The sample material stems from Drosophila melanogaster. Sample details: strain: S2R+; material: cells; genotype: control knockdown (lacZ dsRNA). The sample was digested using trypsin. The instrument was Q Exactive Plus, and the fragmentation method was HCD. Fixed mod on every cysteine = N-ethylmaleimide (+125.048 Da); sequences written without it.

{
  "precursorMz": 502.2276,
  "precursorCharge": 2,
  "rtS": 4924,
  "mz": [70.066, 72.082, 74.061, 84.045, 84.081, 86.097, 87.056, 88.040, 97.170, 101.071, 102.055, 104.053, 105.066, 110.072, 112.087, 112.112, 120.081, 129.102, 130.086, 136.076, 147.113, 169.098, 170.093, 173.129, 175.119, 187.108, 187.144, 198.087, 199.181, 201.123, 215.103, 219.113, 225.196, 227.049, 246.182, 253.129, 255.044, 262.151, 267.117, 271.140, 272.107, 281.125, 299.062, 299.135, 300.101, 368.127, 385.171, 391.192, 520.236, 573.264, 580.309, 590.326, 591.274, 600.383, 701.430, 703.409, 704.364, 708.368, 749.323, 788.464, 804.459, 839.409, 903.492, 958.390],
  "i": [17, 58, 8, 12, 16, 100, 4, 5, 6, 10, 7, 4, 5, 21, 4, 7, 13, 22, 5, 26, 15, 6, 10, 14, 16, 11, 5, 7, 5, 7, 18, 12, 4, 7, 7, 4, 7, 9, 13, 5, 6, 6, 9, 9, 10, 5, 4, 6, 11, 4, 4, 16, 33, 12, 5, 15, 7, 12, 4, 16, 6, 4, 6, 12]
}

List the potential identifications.
CAIAEESR
Est. probability: 99%
Other possibilities: none in contention

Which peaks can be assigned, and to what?
immonium L/I: 86.10
y5: 591.27
y1: 175.12
immonium E-H2O: 84.05
y4: 520.24
b2: 300.10
y2: 262.15
immonium E: 102.06
y6: 704.36
y3: 391.19
a2: 272.11
y5-H2O: 573.26
immonium R-NH3: 112.09
Looks chimeric with: VDSTVVNLR [z=2] - b2 215.10, y5 600.38, y6 701.43, y7 788.46, y8 903.49